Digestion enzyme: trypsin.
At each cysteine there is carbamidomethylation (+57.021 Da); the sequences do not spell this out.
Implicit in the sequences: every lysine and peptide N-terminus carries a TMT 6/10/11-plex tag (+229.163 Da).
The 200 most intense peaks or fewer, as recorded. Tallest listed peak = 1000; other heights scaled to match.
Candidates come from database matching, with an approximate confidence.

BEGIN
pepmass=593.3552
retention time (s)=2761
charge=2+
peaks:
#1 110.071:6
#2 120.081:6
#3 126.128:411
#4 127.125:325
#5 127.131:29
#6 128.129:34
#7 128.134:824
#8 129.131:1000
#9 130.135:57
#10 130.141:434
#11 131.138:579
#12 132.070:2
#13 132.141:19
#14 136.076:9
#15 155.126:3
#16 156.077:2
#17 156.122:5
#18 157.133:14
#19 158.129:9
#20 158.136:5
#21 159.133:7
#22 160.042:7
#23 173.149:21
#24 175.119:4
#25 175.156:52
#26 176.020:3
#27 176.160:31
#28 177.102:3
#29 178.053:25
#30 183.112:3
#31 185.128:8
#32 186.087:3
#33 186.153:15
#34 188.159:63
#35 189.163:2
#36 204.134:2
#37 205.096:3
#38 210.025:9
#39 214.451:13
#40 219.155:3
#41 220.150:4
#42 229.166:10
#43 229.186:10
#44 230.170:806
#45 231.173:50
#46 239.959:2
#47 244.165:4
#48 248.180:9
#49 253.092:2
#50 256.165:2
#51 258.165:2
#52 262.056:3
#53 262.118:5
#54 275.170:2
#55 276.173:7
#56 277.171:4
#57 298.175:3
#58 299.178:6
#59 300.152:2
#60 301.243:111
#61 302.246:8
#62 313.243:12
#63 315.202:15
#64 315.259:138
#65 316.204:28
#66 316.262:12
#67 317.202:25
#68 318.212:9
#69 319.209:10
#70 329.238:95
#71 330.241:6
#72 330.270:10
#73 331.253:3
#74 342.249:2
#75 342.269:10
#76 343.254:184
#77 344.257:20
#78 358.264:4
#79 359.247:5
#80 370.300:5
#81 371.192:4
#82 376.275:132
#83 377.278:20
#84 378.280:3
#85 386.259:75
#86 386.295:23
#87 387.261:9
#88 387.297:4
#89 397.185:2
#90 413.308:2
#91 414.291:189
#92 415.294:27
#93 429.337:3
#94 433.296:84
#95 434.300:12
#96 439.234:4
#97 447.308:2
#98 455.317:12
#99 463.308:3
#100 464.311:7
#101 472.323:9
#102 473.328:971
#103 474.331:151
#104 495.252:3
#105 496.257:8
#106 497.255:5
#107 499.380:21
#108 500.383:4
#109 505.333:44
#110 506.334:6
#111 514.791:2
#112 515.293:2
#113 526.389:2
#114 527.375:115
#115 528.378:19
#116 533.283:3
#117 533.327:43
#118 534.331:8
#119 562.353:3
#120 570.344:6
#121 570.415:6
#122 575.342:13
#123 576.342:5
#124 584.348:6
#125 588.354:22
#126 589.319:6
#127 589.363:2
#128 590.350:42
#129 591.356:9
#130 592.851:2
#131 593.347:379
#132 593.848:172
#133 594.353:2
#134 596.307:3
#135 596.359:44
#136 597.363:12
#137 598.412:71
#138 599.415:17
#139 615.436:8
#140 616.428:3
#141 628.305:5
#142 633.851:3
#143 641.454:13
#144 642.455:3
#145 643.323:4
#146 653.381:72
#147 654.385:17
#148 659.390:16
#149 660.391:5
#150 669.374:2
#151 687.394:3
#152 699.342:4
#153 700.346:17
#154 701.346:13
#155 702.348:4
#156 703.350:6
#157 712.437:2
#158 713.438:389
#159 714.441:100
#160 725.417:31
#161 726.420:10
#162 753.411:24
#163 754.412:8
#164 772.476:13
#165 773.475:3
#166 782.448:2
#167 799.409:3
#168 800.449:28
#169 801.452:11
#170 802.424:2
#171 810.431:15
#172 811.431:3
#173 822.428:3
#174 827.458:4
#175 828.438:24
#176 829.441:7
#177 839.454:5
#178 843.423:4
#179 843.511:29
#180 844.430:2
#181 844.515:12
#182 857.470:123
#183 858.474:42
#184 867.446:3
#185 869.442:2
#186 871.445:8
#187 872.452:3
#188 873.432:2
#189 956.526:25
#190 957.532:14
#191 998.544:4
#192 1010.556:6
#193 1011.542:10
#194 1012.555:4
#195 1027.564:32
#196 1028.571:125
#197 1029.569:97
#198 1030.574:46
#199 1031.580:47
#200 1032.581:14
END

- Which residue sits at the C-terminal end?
  K, lysine.

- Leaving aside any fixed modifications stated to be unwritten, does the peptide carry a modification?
  No, there is none to report.

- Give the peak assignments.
  376.275	y1 +K
433.296	y2 +G
596.359	y3 +Y
653.381	y4 +G
800.449	y5 +F
857.470	y6 +G
329.238	b1 +V
386.259	b2 +G
533.327	b3 +F
590.350	b4 +G
753.411	b5 +Y
810.431	b6 +G
359.247	y1-17
301.243	a1
358.264	a2
505.333	a3
562.353	a4
725.417	a5
584.348	p-18(2+)
262.118	internal GFG
120.081	immonium F
136.076	immonium Y
230.170	cleaved tag
126.128	reporter
127.125	reporter
127.131	reporter
128.129	reporter
128.134	reporter
129.131	reporter
130.135	reporter
130.141	reporter
131.138	reporter
132.141	reporter isotope
231.173	cleaved tag isotope
302.246	a1 isotope
330.241	b1 isotope
377.278	y1 isotope
378.280	y1 2nd isotope
387.261	b2 isotope
434.300	y2 isotope
506.334	a3 isotope
534.331	b3 isotope
591.356	b4 isotope
597.363	y3 isotope
654.385	y4 isotope
726.420	a5 isotope
754.412	b5 isotope
801.452	y5 isotope
811.431	b6 isotope
858.474	y6 isotope

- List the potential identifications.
  VGFGYGK (99%)